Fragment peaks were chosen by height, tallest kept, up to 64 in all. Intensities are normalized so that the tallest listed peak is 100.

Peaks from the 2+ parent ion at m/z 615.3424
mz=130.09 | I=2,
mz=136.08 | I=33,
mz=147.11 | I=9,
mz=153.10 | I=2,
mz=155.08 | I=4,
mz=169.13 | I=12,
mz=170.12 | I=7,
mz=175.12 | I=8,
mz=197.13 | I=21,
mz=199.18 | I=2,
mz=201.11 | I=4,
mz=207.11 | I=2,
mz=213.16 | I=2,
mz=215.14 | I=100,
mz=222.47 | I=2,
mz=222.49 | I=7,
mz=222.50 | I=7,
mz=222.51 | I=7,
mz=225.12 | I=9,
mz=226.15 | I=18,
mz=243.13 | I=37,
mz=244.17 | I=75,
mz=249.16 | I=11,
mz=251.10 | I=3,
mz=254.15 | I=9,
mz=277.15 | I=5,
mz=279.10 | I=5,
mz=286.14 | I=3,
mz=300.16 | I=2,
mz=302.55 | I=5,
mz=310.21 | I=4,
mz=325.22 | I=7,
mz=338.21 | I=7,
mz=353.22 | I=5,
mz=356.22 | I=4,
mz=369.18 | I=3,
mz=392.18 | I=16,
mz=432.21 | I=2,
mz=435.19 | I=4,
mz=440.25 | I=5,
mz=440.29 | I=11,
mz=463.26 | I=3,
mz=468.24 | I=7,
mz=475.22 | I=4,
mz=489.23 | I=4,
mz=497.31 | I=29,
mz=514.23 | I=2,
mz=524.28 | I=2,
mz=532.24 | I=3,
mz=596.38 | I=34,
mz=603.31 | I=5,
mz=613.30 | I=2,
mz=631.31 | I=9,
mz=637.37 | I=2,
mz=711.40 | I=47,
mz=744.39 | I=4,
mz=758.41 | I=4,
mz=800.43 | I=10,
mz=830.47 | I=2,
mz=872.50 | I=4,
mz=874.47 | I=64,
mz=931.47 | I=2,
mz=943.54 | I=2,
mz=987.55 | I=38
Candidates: {"EIIYDVGPVPK": "secure, 99%"}
Elemental formula: C58H92N12O17
Intensity explained: 82%
Cleavages seen: 8 of 10
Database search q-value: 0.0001
Precursor neutral mass: 1228.670 Da
Stretches of unproven order: E1-I2, P8-V9
Matched peaks:
147.11	y1
244.17	y2
440.29	y4
497.31	y5
249.16	y5 2+
596.38	y6
711.40	y7
874.47	y8
987.55	y9
243.13	b2
356.22	b3
130.09	y1-NH3
226.15	y2-H2O
325.22	y3-H2O
225.12	b2-H2O
338.21	b3-H2O
215.14	a2
155.08	internal-GP
169.13	internal-PV-CO
197.13	internal-PV
251.10	internal-YD-CO
254.15	internal-VGP
277.15	internal-IY
279.10	internal-YD
353.22	internal-VGPV
369.18	internal-DVGP
392.18	internal-IYD
435.19	internal-YDVG
136.08	immonium Y

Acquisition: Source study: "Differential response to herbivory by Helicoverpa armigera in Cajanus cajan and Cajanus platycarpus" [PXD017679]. Sampled organism(s): Cajanus cajan. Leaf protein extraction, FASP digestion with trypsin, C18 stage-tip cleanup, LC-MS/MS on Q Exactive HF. Experimental condition: material: leaf. Peptides were generated by digestion with trypsin. Mass spectrometer used: Q Exactive HF.